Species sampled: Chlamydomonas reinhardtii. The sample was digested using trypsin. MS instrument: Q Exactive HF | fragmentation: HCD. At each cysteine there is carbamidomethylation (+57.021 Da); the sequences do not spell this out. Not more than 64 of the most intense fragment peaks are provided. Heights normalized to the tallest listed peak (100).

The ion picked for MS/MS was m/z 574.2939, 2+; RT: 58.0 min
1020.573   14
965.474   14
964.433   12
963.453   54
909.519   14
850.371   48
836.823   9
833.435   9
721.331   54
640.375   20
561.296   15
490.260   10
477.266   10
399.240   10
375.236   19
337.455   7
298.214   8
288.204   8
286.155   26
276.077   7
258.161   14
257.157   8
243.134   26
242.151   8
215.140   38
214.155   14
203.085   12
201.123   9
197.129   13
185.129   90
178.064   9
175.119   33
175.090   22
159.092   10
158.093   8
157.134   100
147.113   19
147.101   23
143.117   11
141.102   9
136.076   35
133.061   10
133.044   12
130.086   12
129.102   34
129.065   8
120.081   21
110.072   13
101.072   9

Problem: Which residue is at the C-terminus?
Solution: R, arginine.

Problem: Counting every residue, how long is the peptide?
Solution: Residue count: 10.

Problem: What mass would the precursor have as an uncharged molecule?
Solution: Multiplying (m/z − 1.00728) by 2 gives a neutral mass of 1146.573 Da.

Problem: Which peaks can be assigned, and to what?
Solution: 175.119 y1 +R; 288.204 y2 +L; 375.236 y3 +S; 490.260 y4 +D; 561.296 y5 +A; 721.331 y6 +C; 850.371 y7 +E; 963.453 y8 +L; 185.129 b2 +AI; 298.214 b3 +L; 158.093 y1-NH3; 157.134 a2; 201.123 int. SL; 215.140 int. LE-CO; 243.134 int. LE; 133.044 imm. C(cam)

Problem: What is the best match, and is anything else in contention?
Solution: AILECADSLR - 99%

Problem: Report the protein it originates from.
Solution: Flagellar associated protein (CHLRE_09g387689v5, A0A2K3DDV4), residues 1113 to 1122.

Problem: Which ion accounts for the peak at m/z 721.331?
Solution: That's y6 at m/z 721.331, in other words the last 6 residues (CADSLR), charge 1+.